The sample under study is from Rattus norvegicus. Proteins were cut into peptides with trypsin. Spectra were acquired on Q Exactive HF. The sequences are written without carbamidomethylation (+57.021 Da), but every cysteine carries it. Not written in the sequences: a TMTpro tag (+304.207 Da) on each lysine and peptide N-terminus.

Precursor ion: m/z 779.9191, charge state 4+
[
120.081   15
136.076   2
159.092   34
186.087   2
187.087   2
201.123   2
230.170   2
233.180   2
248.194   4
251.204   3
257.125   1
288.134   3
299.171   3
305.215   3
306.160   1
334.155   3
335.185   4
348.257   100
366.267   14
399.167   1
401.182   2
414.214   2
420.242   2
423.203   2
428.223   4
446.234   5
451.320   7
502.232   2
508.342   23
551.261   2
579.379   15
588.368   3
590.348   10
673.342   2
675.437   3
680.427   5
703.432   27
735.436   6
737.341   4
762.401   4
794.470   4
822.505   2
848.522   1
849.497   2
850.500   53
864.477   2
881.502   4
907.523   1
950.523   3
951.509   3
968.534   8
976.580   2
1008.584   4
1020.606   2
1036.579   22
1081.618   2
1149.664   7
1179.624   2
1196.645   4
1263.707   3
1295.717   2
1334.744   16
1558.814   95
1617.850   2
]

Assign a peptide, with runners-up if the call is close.
DLGIFWLNAAETWVDISSNTAGK (0.99)

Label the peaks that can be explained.
120.081 [immonium F], 159.092 [immonium W], 186.087 [int. NA], 201.123 [int. IS], 257.125 [int. NAA], 288.134 [int. TW], 299.171 [int. LNA], 305.215 [cleaved tag], 306.160 [int. FW-CO], 334.155 [int. FW], 401.182 [int. WVD], 414.214 [int. WLN], 420.242 [b1+], 451.320 [y1+], 502.232 [int. TWVD], 508.342 [y2+], 579.379 [y3+], 590.348 [b3+], 675.437 [a4+], 680.427 [y4+], 703.432 [b4+], 794.470 [y5+], 822.505 [a5+], 850.500 [b5+], 864.477 [y6-NH3+], 881.502 [y6+], 950.523 [y7-H2O+], 951.509 [y7-NH3+], 968.534 [y7+], 1008.584 [a6+], 1036.579 [b6+], 1081.618 [y8+], 1149.664 [b7+], 1179.624 [y9-NH3+], 1196.645 [y9+], 1263.707 [b8+], 1295.717 [y10+], 1334.744 [b9+], 1617.850 [b12-H2O+]

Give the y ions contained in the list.
y1, y2, y3, y4, y5, y6, y7, y8, y9 and y10.

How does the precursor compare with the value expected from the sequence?
The calculated m/z equals 779.9192; accordingly, the error equals -0.1 ppm.

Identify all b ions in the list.
b1, b3, b4, b5, b6, b7, b8 and b9.